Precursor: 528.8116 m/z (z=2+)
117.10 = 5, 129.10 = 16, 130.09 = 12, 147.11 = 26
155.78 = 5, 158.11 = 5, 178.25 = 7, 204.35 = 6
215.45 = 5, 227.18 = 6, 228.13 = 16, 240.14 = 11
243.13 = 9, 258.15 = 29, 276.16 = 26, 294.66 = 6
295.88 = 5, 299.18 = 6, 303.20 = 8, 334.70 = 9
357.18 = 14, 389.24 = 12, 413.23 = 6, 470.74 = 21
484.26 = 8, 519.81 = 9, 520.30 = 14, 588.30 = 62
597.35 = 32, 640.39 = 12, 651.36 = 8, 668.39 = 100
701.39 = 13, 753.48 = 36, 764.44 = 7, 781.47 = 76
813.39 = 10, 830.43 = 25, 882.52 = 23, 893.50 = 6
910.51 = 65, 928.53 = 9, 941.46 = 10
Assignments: 147.11 is y1; 276.16 is y2; 389.24 is y3; 413.23 is b3; 484.26 is b4; 597.35 is b5; 299.18 is b5 2+; 668.39 is b6; 334.70 is b6 2+; 781.47 is b7; 910.51 is b8; 129.10 is y1-H2O; 130.09 is y1-NH3; 258.15 is y2-H2O; 882.52 is y8-H2O; 651.36 is b6-NH3; 764.44 is b7-NH3; 640.39 is a6; 753.48 is a7; 519.81 is prec-H2O 2+; 520.30 is prec-NH3 2+; 243.13 is LE internal
Candidate: RQQALALEK
Confidence in the match: 99%
Modifications: none
Mass error: -0.1 ppm
Intensity explained: 68%
Bond coverage: 6 of 8
Protein: Eukaryotic translation initiation factor 5B (iffb-1, G5EGT7)
Protein's organism: Caenorhabditis elegans
Precursor neutral mass: 1055.609 Da
Order not shown by the fragments: R1-Q3

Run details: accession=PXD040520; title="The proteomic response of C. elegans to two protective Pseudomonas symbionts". The sample comes from Caenorhabditis elegans. Sample details: material: whole body; genotype: wild type; treatment: Escherichia coli OP50 (control); time: 12 h post L4 (young adult); medium: peptone-free medium plates. The proteins underwent trypsin digestion. Instrument used: Orbitrap Fusion Lumos. Fragmentation used: HCD.